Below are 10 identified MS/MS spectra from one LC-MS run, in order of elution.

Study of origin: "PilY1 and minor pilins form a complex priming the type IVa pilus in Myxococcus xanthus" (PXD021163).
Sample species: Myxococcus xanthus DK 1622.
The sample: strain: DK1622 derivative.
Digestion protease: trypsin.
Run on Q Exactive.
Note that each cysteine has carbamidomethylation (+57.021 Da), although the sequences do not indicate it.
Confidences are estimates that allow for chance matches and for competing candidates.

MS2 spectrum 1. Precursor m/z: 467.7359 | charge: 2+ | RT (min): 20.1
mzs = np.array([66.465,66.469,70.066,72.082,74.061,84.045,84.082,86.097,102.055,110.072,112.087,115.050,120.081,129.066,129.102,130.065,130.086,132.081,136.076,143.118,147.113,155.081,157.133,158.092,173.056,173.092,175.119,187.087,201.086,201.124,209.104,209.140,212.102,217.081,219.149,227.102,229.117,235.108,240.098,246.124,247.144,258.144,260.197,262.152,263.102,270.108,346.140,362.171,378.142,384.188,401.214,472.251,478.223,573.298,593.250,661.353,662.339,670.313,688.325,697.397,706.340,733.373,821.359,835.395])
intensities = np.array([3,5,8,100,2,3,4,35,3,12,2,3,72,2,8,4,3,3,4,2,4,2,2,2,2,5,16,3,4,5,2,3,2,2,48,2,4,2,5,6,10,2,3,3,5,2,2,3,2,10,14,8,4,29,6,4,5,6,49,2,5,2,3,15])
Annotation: 175.119 -> y1, 401.214 -> y3, 472.251 -> y4, 573.298 -> y5, 688.325 -> y6, 835.395 -> y7, 247.144 -> b2, 362.171 -> b3, 158.092 -> y1-NH3, 384.188 -> y3-NH3, 670.313 -> y6-H2O, 219.149 -> a2, 155.081 -> int TA-H2O, 173.092 -> int TA, 217.081 -> int DT, 227.102 -> int PE, 235.108 -> int FD-CO, 263.102 -> int FD, 70.066 -> Imm-P, 72.082 -> Imm-V, 74.061 -> Imm-T, 84.045 -> Imm-E-H2O, 102.055 -> Imm-E, 112.087 -> Imm-R-NH3, 120.081 -> Imm-F
Rank 1: VFDTAPER
Confidence: secure
Not ruled out: nothing close
Chemical formula: C41H63N11O14
Protein match: Ornithine cyclodeaminase/mu-crystallin family protein (MXAN_7058, Q1CWQ2)
Order not fixed by the main ion series: P6-E7

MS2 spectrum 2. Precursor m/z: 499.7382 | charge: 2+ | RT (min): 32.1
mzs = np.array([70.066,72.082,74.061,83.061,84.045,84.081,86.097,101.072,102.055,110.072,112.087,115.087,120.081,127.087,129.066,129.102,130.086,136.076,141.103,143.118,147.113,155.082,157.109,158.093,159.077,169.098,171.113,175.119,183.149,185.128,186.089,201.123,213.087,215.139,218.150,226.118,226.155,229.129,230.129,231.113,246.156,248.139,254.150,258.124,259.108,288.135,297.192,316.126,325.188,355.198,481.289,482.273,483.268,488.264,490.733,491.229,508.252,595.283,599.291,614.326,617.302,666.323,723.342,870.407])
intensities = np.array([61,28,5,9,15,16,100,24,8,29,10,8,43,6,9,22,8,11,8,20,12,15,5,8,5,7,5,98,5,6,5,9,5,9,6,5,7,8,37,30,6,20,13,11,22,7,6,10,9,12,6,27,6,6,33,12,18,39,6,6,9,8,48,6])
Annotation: 175.119 -> y1, 508.252 -> y4, 595.283 -> y5, 666.323 -> y6, 723.342 -> y7, 870.407 -> y8, 491.229 -> b5, 157.109 -> y1-H2O, 158.093 -> y1-NH3, 258.124 -> b2-H2O, 259.108 -> b2-NH3, 316.126 -> b3-NH3, 101.072 -> a1, 248.139 -> a2, 490.733 -> parent-H2O^2, 84.045 -> Imm-E-H2O, 102.055 -> Imm-E, 112.087 -> Imm-R-NH3, 120.081 -> Imm-F
Rank 1: QFGASGFER
Confidence: secure
Not ruled out: nothing close
Chemical formula: C44H63N13O14
Protein match: Serine/threonine protein kinase (MXAN_5696, Q1D0I9)
Order not fixed by the main ion series: G6-E8

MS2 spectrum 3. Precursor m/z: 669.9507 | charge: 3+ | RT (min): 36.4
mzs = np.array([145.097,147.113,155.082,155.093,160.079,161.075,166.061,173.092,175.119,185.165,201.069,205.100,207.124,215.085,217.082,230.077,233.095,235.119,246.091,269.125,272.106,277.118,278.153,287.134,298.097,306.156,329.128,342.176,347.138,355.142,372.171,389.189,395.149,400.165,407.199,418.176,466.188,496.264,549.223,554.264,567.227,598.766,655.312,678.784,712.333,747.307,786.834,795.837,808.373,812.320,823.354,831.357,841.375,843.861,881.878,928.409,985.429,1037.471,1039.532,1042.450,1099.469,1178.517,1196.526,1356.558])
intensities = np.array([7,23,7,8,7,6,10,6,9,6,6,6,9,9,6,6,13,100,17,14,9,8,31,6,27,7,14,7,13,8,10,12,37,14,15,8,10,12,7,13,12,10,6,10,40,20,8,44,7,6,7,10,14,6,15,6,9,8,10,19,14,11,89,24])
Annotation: 147.113 -> y1, 278.153 -> y2, 407.199 -> y3, 554.264 -> y4, 655.312 -> y5, 712.333 -> y6, 841.375 -> y7, 928.409 -> y8, 985.429 -> y9, 1042.450 -> y10, 1099.469 -> y11, 1196.526 -> y12, 598.766 -> y12^2, 1356.558 -> y13, 678.784 -> y13^2, 747.307 -> y14^2, 795.837 -> y15^2, 831.357 -> y16^2, 881.878 -> y17^2, 246.091 -> b3, 347.138 -> b4, 418.176 -> b5, 812.320 -> b8, 389.189 -> y3-H2O, 269.125 -> y4-NH3^2, 1178.517 -> y12-H2O, 786.834 -> y15-H2O^2, 329.128 -> b4-H2O, 400.165 -> b5-H2O, 145.097 -> int TA-CO, 155.082 -> int PG, 173.092 -> int TA, 205.100 -> int MT-CO, 207.124 -> int PH-CO, 215.085 -> int MT-H2O, 217.082 -> int SE, 233.095 -> int MT, 235.119 -> int PH, 277.118 -> int FE, 298.097 -> int HC, 306.156 -> int APH, 395.149 -> int PHC, 466.188 -> int APHC, 549.223 -> int PHCPG
Rank 1: GGMTAPHCPGGGSEGTFEMK
Confidence: secure
Not ruled out: nothing close
Chemical formula: C82H126N24O29S3
Protein match: Uncharacterized protein (MXAN_0584, Q1DES1)
Order not fixed by the main ion series: G1-M3

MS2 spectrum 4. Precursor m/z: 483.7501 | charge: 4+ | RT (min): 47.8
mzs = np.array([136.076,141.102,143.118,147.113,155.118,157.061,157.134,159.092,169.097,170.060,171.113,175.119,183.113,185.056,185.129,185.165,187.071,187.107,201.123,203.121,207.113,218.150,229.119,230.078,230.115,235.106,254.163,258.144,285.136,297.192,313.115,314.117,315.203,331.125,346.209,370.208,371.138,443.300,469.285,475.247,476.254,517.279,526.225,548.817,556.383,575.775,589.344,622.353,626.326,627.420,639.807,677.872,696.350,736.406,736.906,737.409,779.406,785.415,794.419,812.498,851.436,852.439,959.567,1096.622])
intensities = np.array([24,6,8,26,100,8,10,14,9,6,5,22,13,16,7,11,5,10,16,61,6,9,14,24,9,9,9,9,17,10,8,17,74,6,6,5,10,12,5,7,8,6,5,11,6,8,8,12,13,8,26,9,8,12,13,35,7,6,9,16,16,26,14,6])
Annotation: 147.113 -> y1, 218.150 -> y2, 315.203 -> y3, 443.300 -> y4, 556.383 -> y5, 627.420 -> y6, 812.498 -> y8, 959.567 -> y9, 1096.622 -> y10, 548.817 -> y10^2, 622.353 -> y11^2, 736.906 -> y13^2, 851.436 -> y15^2, 201.123 -> y2-NH3, 297.192 -> y3-H2O, 677.872 -> y12-NH3^2, 785.415 -> y14-NH3^2, 203.121 -> a2, 313.115 -> int DNT-H2O, 331.125 -> int DNT, 370.208 -> int GQAL
Rank 1: VMDNTQFHFGQALKPAK
Confidence: secure
Not ruled out: nothing close
Chemical formula: C87H134N24O24S
Protein match: Oxidase, FAD binding (MXAN_1676, Q1DBP5)
Order not fixed by the main ion series: V1-M2, D3-N4, T5-Q6, G10-Q11

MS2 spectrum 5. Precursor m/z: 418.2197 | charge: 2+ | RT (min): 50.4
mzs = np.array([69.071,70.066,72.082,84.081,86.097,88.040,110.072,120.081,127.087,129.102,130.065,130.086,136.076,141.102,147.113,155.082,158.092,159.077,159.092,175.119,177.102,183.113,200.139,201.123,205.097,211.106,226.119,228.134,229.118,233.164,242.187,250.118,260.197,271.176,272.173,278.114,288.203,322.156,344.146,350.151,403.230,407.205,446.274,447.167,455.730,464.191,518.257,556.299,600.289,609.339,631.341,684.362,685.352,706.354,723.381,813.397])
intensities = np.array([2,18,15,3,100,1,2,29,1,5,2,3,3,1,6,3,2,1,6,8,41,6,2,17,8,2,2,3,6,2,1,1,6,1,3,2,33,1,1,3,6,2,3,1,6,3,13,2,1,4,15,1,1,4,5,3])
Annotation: 175.119 -> y1, 288.203 -> y2, 403.230 -> y3, 518.257 -> y4, 631.341 -> y5, 205.097 -> b2, 158.092 -> y1-NH3, 271.176 -> y2-NH3, 177.102 -> a2, 201.123 -> int ID-CO, 229.118 -> int ID, 344.146 -> int IDD, 86.097 -> Imm-L/I, 88.040 -> Imm-D, 120.081 -> Imm-F
Rank 1: GFIDDLR
Confidence: secure
Not ruled out: nothing close
Chemical formula: C37H58N10O12
Protein match: Teichoic acid biosynthesis protein (MXAN_1404, Q1DCG2)
Order not fixed by the main ion series: G1-F2

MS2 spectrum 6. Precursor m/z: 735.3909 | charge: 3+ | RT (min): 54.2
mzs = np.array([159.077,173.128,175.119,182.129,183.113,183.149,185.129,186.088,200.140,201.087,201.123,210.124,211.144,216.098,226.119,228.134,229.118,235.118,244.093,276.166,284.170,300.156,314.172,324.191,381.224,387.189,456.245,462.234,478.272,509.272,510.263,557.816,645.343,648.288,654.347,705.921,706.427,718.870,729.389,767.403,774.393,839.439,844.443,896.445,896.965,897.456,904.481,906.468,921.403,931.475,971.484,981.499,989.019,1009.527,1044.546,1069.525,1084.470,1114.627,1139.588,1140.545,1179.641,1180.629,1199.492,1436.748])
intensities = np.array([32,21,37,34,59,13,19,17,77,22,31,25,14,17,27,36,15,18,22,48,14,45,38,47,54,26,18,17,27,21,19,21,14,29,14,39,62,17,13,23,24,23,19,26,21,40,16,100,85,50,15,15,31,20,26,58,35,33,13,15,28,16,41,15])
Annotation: 284.170 -> y2, 381.224 -> y3, 510.263 -> y4, 767.403 -> y6, 896.445 -> y7, 1009.527 -> y8, 1179.641 -> y10, 654.347 -> y11^2, 1436.748 -> y12, 718.870 -> y12^2, 839.439 -> y14^2, 896.965 -> y15^2, 989.019 -> y17^2, 228.134 -> b2, 897.456 -> b8, 645.343 -> y11-H2O^2, 774.393 -> y13-NH3^2, 210.124 -> b2-H2O, 324.191 -> b3-NH3, 509.272 -> b5-H2O, 200.140 -> a2, 729.389 -> parent-H2O^3, 300.156 -> int LAD, 387.189 -> int EKE
Rank 1: QVLADLQEQGLLEKEEPHK
Confidence: secure
Not ruled out: nothing close
Chemical formula: C96H158N26O33
Protein match: Valine--tRNA ligase (valS, Q1D3Z2)
Order not fixed by the main ion series: Q1-V2, L3-A4, L6-Q7, G10-L11, K14-E15, H18-K19

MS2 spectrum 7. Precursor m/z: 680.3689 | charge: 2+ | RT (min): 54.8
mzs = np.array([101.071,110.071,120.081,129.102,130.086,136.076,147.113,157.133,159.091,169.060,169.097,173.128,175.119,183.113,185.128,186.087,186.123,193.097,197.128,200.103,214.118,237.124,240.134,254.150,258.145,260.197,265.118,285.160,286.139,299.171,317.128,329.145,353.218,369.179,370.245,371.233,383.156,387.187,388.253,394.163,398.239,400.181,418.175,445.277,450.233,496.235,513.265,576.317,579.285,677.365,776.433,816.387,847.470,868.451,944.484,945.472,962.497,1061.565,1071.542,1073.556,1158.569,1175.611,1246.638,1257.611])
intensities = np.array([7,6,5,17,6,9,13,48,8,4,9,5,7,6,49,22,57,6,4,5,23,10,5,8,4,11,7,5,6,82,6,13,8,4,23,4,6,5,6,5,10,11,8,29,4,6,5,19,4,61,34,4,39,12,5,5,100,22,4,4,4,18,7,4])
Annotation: 147.113 -> y1, 260.197 -> y2, 388.253 -> y3, 445.277 -> y4, 576.317 -> y5, 677.365 -> y6, 776.433 -> y7, 847.470 -> y8, 962.497 -> y9, 1061.565 -> y10, 1175.611 -> y11, 1246.638 -> y12, 185.128 -> b2, 299.171 -> b3, 398.239 -> b4, 513.265 -> b5, 129.102 -> y1-H2O, 130.086 -> y1-NH3, 370.245 -> y3-H2O, 371.233 -> y3-NH3, 944.484 -> y9-H2O, 945.472 -> y9-NH3, 496.235 -> b5-NH3, 157.133 -> a2, 186.087 -> int AN, 186.123 -> int NV-CO, 214.118 -> int NV, 286.139 -> int VDA, 317.128 -> int MGQ, 329.145 -> int NVD, 387.187 -> int DAVT, 400.181 -> int ANVD, 418.175 -> int TMGQ, 101.071 -> Imm-Q
Rank 1: LANVDAVTMGQLK
Confidence: secure
Not ruled out: nothing close
Chemical formula: C58H102N16O19S
Protein match: P/Homo B domain-containing protein (MXAN_2851, Q1D8G1)
Order not fixed by the main ion series: none

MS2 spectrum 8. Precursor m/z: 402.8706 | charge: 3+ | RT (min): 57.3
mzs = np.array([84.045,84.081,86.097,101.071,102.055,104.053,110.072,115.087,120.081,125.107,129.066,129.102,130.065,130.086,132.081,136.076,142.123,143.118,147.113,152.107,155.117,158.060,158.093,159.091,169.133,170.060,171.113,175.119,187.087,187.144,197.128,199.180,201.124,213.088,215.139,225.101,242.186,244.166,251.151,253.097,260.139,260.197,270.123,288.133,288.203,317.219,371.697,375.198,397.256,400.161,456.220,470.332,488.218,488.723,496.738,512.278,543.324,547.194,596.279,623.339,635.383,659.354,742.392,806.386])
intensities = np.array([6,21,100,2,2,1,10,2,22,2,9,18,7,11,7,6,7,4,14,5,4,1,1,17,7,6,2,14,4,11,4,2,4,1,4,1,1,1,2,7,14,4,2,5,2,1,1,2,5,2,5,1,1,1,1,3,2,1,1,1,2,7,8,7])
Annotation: 147.113 -> y1, 260.197 -> y2, 397.256 -> y3, 512.278 -> y4, 659.354 -> y5, 806.386 -> y6, 496.738 -> y7^2, 215.139 -> b2, 129.102 -> y1-H2O, 130.086 -> y1-NH3, 242.186 -> y2-H2O, 742.392 -> y6-CH4SO, 488.218 -> y7-NH3^2, 197.128 -> b2-H2O, 187.144 -> a2, 251.151 -> int HL, 260.139 -> int TW-CO, 270.123 -> int TW-H2O, 288.133 -> int TW, 400.161 -> int FDH, 547.194 -> int M[+15.9949]FDH, 84.081 -> Imm-K-NH3, 86.097 -> Imm-L/I, 104.053 -> Imm-M, 110.072 -> Imm-H, 120.081 -> Imm-F, 159.091 -> Imm-W, 488.723 -> y7-NH3^2 iso1
Rank 1: LTWM[+15.9949]FDHLK
Confidence: secure
Not ruled out: nothing close
Chemical formula: C57H83N13O14S
Protein match: Glycerol kinase (glpK, Q1CXI5)
Order not fixed by the main ion series: L1-T2

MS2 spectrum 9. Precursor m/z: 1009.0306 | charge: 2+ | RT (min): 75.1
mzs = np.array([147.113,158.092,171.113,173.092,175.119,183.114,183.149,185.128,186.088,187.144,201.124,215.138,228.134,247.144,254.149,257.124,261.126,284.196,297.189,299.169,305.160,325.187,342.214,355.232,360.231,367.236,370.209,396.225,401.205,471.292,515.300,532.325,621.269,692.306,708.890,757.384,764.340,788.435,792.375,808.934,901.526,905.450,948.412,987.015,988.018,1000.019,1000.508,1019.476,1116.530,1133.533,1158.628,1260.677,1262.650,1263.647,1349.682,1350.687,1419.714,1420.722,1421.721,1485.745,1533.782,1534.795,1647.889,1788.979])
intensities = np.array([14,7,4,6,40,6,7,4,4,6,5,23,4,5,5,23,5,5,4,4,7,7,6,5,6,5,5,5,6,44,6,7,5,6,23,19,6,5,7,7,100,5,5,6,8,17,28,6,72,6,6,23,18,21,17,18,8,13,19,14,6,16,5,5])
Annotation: 175.119 -> y1, 532.325 -> y4, 788.435 -> y7, 901.526 -> y8, 1260.677 -> y11, 708.890 -> y12^2, 808.934 -> y14^2, 201.124 -> b2, 401.205 -> b4, 757.384 -> b7, 1116.530 -> b10, 1485.745 -> b14, 158.092 -> y1-NH3, 305.160 -> y2-NH3, 515.300 -> y4-NH3, 183.114 -> b2-H2O, 254.149 -> b3-H2O, 1000.019 -> parent-H2O^2, 1000.508 -> parent-NH3^2, 171.113 -> int LG, 173.092 -> int TA, 186.088 -> int GQ, 299.169 -> int LGQ
Rank 1: VTAEAERPFDLGQAPLFR
Confidence: probable
Not ruled out: nothing close
Chemical formula: C91H141N25O27
Protein match: Non-ribosomal peptide synthase (MXAN_4414, Q1D438)
Order not fixed by the main ion series: V1-T2, A3-E4, A5-E6, P8-D10, G12-A14, P15-F17
Looks chimeric with: AQGLLIASPEYNSSIPGGLK (2+), giving 147.113 -> y1, 257.124 -> b3, 370.209 -> b4, 471.292 -> y5, 1419.714 -> y14

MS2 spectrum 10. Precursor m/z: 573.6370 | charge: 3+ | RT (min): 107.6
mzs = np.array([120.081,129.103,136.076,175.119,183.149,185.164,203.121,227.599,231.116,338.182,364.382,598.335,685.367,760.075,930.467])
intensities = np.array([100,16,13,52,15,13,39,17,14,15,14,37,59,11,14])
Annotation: 175.119 -> y1, 338.182 -> y2, 598.335 -> y4, 685.367 -> y5, 930.467 -> y8, 231.116 -> b2, 203.121 -> a2, 120.081 -> Imm-F, 136.076 -> Imm-Y
Rank 1: MVLQGIFSSASFLYR
Confidence: probable
Not ruled out: nothing close
Chemical formula: C80H123N19O21S
Protein match: Uncharacterized protein (MXAN_5488, Q1D142)
Order not fixed by the main ion series: M1-V2, L3-F7, S8-A10, F12-L13